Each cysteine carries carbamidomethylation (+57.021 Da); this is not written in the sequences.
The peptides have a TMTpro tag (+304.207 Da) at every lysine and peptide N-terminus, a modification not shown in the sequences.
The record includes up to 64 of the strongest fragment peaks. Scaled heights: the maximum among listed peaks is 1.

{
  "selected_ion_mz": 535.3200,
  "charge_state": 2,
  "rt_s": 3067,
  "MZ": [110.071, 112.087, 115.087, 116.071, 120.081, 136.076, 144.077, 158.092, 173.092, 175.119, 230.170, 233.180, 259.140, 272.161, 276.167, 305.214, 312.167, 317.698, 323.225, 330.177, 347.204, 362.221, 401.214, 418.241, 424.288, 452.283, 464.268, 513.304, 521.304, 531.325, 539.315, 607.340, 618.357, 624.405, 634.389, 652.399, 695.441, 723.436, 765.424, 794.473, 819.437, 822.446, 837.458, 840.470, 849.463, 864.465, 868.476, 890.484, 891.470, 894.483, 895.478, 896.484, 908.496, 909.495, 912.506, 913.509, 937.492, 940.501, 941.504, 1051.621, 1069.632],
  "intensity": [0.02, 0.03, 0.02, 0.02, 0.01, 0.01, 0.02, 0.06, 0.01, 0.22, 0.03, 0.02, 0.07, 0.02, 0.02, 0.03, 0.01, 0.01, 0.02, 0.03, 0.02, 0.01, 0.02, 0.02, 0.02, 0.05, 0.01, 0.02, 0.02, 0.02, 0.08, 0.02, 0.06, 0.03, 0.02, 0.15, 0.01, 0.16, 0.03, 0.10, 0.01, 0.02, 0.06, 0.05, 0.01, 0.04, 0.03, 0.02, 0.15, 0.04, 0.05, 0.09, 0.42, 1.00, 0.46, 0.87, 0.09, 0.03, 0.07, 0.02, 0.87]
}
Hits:
- FSLAATR (99%)
Chemical formula: C42[13C]7H81N11[15N]2O13
Mass error: +0.2 ppm
Matched intensity: 35%
Bond coverage: 6 of 6
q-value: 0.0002
Residues the ladder does not order: none
Peak labels:
m/z 112.087: R-NH3 immonium
m/z 120.081: F immonium
m/z 158.092: y1-NH3
m/z 175.119: y1
m/z 259.140: y2-NH3
m/z 276.167: y2
m/z 305.214: whole tag
m/z 330.177: y3-NH3
m/z 347.204: y3
m/z 401.214: y4-NH3
m/z 418.241: y4
m/z 424.288: a1
m/z 452.283: b1
m/z 521.304: b2-H2O
m/z 531.325: y5
m/z 539.315: b2
m/z 618.357: y6
m/z 624.405: a3
m/z 634.389: b3-H2O
m/z 652.399: b3
m/z 695.441: a4
m/z 723.436: b4
m/z 794.473: b5
m/z 1069.632: precursor

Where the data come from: The specimen is from Rattus norvegicus. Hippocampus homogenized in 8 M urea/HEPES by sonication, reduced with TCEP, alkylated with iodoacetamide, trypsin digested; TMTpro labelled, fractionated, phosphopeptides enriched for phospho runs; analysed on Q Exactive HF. Recorded for this sample: material: hippocampus; time: aged (70 weeks old at start); tmt mix: ethanol gavage and water gavage rats; fraction: 14. Proteolysis was carried out with trypsin. These spectra were measured on Q Exactive HF.